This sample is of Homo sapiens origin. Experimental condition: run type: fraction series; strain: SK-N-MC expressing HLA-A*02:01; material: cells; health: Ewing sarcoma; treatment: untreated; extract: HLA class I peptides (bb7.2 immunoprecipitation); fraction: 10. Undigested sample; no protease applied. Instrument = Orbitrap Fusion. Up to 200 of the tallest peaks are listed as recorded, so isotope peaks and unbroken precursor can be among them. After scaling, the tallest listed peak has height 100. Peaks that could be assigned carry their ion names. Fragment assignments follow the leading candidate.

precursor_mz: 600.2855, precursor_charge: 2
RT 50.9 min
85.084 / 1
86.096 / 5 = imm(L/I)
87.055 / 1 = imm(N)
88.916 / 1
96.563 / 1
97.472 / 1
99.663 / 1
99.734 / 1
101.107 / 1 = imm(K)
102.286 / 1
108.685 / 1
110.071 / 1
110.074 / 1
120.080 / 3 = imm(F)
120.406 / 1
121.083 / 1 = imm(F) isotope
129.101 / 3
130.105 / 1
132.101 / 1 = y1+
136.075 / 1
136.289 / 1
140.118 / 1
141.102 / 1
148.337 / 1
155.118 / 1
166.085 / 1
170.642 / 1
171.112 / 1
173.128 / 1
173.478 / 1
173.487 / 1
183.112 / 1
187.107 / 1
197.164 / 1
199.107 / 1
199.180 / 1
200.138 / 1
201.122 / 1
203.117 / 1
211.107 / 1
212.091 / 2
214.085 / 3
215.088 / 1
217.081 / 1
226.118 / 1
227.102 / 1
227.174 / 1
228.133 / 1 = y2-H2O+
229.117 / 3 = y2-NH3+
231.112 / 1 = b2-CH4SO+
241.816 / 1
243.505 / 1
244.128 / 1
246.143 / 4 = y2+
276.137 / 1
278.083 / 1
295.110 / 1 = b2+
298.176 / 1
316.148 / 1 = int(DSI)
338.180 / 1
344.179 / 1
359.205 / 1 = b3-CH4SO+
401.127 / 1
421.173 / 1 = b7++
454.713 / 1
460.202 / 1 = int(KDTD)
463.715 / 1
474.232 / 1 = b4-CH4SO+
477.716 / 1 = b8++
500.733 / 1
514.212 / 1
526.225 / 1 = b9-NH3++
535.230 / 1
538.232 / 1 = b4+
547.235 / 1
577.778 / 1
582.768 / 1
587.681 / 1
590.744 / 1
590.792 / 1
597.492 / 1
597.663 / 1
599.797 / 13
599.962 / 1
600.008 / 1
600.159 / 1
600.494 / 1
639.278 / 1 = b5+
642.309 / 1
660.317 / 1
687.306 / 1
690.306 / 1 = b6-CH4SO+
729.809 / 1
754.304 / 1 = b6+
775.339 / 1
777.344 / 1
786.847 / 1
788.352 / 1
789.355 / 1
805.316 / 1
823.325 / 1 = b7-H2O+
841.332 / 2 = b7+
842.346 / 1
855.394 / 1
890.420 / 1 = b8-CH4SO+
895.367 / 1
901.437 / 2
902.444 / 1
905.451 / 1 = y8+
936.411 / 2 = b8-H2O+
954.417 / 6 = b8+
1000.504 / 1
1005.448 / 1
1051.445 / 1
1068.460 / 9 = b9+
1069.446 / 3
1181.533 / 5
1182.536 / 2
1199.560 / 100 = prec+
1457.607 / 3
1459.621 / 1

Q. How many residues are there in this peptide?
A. It contains 10 residues.

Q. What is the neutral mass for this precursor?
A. Neutral mass = 2 × (m/z − 1.00728) = 1198.556 Da.

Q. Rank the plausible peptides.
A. FM[Oxidation]KDTDSINL
Posterior probability: 99%

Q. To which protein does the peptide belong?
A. Exportin-1 (XPO1, O14980), residues 444 to 453.